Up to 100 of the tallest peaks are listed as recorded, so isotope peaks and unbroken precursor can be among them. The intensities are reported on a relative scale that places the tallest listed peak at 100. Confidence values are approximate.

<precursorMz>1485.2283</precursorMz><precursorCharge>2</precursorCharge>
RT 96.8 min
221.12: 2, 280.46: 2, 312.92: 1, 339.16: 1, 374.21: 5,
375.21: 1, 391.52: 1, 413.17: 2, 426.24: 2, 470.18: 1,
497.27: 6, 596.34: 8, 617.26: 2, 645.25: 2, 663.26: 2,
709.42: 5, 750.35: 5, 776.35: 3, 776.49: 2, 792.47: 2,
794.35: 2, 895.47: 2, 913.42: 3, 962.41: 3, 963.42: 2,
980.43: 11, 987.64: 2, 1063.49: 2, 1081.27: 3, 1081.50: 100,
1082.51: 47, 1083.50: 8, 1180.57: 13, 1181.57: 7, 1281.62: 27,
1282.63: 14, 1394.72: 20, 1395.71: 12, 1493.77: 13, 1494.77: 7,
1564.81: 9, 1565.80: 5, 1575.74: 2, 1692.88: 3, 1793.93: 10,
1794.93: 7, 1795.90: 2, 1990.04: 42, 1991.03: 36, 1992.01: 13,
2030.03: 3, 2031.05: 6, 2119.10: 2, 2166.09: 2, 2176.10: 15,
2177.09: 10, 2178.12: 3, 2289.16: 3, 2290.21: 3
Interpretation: ETAESYLGEPVTQAVITVPAYFNDAQR (99%)
Modifications: none; Chemical formula: C132H201N33O45; Theoretical neutral mass: 2968.4454 Da; Error: -1.1 ppm; Share of listed intensity explained: 80%; Backbone bonds with an ion: 15 of 26; Organism: Paracoccus denitrificans; Observed mass: 2968.442 Da
Peak labels:
y3 374.21
y6 750.35
y7 913.42
y9 1081.50
y10 1180.57
y11 1281.62
y12 1394.72
y13 1493.77
y14 1564.81
y15 1692.88
y16 1793.93
y18 1990.04
y19 2119.10
y20 2176.10
y21 2289.16
b7 794.35
b9 980.43
b15 1575.74
y9-H2O 1063.49
b4-H2O 413.17
b6-H2O 663.26
b7-H2O 776.35
b9-H2O 962.41
int. PVTQ 426.24
int. PVTQA 497.27
int. PVTQAV 596.34
y3 isotope 375.21
b9-H2O isotope 963.42
y9 isotope 1082.51
y10 isotope 1181.57
y11 isotope 1282.63
y12 isotope 1395.71
y13 isotope 1494.77
y14 isotope 1565.80
y16 isotope 1794.93
y20 isotope 2177.09

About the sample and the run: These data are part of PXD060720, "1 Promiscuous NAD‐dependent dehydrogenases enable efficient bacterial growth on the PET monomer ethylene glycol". The sample was taken from Paracoccus denitrificans SD1. The sample: material: cells. Digested with trypsin. The peptide ions were fragmented by HCD; the mass spectrometer was Orbitrap Exploris 480.